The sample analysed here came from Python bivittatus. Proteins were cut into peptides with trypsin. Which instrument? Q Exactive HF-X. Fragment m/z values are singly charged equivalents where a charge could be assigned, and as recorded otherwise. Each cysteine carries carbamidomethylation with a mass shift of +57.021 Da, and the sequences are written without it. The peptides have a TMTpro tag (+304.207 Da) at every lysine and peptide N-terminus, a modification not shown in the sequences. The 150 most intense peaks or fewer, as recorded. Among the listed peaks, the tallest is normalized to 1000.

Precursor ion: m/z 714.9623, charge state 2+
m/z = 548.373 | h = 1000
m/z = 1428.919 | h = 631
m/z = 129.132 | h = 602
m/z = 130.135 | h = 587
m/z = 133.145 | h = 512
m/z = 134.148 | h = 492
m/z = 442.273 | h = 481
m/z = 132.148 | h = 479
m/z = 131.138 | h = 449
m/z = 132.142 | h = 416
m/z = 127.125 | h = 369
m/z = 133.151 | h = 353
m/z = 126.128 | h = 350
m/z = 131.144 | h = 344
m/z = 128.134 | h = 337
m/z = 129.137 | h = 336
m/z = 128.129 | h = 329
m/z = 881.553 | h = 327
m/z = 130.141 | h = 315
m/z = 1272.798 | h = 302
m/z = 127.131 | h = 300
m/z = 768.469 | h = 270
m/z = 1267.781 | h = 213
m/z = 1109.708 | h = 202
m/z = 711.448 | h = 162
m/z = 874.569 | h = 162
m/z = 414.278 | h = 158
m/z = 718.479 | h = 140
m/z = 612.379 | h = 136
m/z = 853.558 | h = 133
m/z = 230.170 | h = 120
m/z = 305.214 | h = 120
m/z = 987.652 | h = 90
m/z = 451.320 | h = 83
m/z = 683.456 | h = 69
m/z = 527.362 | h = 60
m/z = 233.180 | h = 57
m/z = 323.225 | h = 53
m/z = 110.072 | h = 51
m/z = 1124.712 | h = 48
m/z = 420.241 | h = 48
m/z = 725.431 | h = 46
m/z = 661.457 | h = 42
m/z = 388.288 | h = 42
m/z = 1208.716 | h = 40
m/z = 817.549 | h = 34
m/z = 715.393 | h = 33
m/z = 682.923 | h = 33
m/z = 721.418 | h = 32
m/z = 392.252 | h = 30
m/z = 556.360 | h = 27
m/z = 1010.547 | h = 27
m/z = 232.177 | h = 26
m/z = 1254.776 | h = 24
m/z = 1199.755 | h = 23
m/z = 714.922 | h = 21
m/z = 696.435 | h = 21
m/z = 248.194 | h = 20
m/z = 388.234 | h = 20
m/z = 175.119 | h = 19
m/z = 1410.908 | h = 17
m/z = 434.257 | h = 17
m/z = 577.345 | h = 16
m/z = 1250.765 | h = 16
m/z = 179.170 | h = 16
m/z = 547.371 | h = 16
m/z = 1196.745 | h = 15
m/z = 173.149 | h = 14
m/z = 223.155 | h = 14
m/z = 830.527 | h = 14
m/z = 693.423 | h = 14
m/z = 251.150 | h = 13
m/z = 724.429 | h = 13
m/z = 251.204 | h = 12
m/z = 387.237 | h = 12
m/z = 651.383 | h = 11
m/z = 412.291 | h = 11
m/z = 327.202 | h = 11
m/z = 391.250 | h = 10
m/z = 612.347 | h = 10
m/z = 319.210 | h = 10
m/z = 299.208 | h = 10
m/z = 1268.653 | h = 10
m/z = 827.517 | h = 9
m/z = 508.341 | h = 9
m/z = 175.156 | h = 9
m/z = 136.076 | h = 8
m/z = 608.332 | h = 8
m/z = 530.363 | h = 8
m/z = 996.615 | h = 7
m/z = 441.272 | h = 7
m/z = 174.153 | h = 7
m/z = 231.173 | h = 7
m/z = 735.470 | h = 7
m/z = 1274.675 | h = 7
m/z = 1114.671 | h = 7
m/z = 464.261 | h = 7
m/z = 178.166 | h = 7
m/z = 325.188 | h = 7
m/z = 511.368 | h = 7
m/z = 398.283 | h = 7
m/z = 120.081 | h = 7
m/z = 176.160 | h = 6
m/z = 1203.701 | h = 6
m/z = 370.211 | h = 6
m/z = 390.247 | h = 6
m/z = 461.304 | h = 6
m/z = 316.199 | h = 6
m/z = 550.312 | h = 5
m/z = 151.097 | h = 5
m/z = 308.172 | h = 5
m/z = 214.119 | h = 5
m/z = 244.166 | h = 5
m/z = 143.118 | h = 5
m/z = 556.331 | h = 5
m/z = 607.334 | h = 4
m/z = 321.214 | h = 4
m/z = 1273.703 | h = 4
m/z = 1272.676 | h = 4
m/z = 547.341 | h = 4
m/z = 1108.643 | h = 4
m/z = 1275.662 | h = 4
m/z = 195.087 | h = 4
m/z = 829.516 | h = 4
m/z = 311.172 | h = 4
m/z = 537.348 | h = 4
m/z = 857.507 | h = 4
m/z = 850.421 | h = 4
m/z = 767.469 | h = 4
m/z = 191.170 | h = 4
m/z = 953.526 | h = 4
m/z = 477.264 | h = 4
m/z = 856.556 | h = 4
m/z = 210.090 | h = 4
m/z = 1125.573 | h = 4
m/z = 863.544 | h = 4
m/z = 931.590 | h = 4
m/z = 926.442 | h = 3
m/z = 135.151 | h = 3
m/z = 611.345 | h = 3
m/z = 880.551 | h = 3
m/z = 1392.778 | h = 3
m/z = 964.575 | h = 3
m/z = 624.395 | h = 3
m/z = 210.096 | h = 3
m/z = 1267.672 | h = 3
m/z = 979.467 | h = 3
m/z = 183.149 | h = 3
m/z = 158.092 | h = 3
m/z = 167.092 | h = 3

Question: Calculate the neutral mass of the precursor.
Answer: Result 1427.910 Da; calc: (m/z − 1.00728) × 2.

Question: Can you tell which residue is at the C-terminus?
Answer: It is lysine (K).

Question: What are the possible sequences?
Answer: HIGVGIPK - confident

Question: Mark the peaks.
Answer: 451.320 is y1, 548.373 is y2, 661.457 is y3, 718.479 is y4, 817.549 is y5, 874.569 is y6, 987.652 is y7, 442.273 is b1, 612.379 is b3, 711.448 is b4, 768.469 is b5, 881.553 is b6, 530.363 is y2-H2O, 537.348 is b2-H2O, 863.544 is b6-H2O, 414.278 is a1, 527.362 is a2, 683.456 is a4, 853.558 is a6, 1428.919 is precursor, 214.119 is internal GVG, 327.202 is internal IGVG, 110.072 is H immonium, 305.214 is intact tag, 126.128 is tag reporter, 127.125 is tag reporter, 127.131 is tag reporter, 128.129 is tag reporter, 128.134 is tag reporter, 129.132 is tag reporter, 129.137 is tag reporter, 130.135 is tag reporter, 130.141 is tag reporter, 131.138 is tag reporter, 131.144 is tag reporter, 132.142 is tag reporter, 132.148 is tag reporter, 133.145 is tag reporter, 133.151 is tag reporter, 134.148 is tag reporter, 135.151 is tag reporter

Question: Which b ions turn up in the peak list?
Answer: b1, b3, b4, b5 and b6.

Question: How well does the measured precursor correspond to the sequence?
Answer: The theoretical value, m/z 714.9628, yields a relative error of -0.6 ppm.

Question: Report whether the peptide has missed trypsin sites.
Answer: None were missed.